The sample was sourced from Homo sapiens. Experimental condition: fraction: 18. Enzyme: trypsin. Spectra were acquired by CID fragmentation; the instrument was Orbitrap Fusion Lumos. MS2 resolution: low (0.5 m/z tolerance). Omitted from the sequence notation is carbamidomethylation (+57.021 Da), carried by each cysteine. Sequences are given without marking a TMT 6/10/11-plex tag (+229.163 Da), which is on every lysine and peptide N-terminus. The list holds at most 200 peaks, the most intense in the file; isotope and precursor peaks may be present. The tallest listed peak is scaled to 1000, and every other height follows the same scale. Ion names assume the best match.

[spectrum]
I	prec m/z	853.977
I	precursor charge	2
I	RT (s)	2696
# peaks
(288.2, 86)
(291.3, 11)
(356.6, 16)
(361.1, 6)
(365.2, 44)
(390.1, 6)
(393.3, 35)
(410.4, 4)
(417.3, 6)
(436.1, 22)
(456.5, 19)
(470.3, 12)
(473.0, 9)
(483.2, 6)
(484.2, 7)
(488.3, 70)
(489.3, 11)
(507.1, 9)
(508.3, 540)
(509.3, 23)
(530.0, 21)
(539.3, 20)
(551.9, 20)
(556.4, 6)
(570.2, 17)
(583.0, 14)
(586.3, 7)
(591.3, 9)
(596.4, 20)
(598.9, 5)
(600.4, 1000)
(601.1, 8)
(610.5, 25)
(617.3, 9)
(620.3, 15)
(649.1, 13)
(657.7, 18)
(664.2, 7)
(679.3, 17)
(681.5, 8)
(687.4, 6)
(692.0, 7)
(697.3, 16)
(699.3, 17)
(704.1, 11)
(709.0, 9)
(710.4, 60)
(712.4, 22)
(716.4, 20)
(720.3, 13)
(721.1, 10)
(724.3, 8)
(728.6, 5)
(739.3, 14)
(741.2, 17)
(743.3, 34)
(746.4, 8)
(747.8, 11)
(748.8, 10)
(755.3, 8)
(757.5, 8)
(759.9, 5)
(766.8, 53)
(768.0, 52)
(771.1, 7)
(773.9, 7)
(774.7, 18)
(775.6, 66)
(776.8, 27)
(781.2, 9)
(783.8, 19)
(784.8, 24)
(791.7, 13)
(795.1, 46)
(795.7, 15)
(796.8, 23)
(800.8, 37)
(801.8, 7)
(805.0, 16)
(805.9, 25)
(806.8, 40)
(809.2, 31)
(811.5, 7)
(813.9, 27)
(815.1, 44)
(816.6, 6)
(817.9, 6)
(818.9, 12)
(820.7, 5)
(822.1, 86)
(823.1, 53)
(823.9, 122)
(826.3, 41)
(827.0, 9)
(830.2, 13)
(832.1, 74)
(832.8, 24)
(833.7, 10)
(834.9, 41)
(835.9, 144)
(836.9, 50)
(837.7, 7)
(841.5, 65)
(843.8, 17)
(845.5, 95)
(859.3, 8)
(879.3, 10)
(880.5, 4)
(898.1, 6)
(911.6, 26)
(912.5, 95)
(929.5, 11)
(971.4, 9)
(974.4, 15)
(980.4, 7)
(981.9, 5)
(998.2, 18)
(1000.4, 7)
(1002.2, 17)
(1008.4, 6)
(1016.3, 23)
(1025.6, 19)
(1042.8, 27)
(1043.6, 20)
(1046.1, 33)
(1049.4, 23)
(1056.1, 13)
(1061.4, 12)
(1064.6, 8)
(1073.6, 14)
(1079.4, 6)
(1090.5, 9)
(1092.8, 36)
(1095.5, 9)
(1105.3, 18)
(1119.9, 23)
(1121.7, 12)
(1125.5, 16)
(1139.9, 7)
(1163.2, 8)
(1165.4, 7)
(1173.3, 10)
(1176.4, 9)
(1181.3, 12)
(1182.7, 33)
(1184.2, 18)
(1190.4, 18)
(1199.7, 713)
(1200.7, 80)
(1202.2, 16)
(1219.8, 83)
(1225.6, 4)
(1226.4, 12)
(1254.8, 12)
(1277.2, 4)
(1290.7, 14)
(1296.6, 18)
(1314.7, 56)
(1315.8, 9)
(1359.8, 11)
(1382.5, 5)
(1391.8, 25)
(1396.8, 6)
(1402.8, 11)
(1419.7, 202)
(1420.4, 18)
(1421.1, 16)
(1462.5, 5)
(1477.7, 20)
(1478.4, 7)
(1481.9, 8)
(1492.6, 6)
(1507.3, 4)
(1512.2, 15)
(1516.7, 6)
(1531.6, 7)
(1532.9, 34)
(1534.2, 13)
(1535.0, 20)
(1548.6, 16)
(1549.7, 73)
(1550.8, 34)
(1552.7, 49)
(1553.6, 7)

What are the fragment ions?
288.2  y2
488.3  y4
551.9  y7++
1199.7  y8
600.4  y8++
1314.7  y9
393.3  b1
508.3  b2
1219.8  b6
1419.7  b8
1532.9  b9
1182.7  y8-NH3
365.2  a1
1391.8  a8
489.3  y4 iso1
509.3  b2 iso1
1200.7  y8 iso1
1315.8  y9 iso1

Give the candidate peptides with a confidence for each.
YDPQKEAELR, 99%

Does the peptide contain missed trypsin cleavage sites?
Yes, 1; the enzyme did not cut after K5.

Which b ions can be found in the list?
b1, b2, b6, b8 and b9.

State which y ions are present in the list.
y2, y4, y7, y8 and y9.